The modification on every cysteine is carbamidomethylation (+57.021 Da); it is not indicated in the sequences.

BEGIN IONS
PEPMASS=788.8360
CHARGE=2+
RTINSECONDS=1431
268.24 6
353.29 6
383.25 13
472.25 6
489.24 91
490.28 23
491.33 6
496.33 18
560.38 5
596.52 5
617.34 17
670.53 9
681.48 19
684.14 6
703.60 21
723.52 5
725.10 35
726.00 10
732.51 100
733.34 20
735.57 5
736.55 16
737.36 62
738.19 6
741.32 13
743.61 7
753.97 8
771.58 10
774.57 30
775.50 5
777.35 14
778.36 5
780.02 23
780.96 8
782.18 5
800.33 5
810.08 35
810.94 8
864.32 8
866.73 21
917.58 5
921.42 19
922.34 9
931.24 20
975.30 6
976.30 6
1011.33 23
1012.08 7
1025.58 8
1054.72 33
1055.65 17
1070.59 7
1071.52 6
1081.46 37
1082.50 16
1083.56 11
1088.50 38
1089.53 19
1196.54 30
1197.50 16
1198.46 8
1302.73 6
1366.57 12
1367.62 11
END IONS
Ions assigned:
489.24 y4
560.38 y5 +A
617.34 y6 +G
777.35 y7 +C
864.32 y8 +S
921.42 y9 +G
1081.46 y10 +C
1196.54 y11 +D
1366.57 y13 +GL
732.51 y14++ +P
268.24 b3 +LPG
496.33 b5 +LD
800.33 b8 +CGS
1088.50 b11 +CGA
472.25 y4-NH3
723.52 y14-H2O++
1070.59 b11-H2O
353.29 a4
780.02 parent-H2O++
490.28 y4 iso1
778.36 y7 iso1
922.34 y9 iso1
1082.50 y10 iso1
1089.53 b11 iso1
1197.50 y11 iso1
1367.62 y13 iso1
Assignment: LPGLDCGSCGAPGCR
Assignment confidence: 99%
Monoisotopic mass: 1575.6592 Da; Backbone bonds with an ion: 11 of 14; Measured neutral mass: 1575.657 Da; Order taken from the database: P12-R15

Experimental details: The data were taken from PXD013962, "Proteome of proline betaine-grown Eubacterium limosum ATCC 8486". Derived from Eubacterium limosum. Digestion protease: trypsin. Data acquired on Orbitrap Fusion. Expect fragment mass errors of up to 0.5 m/z.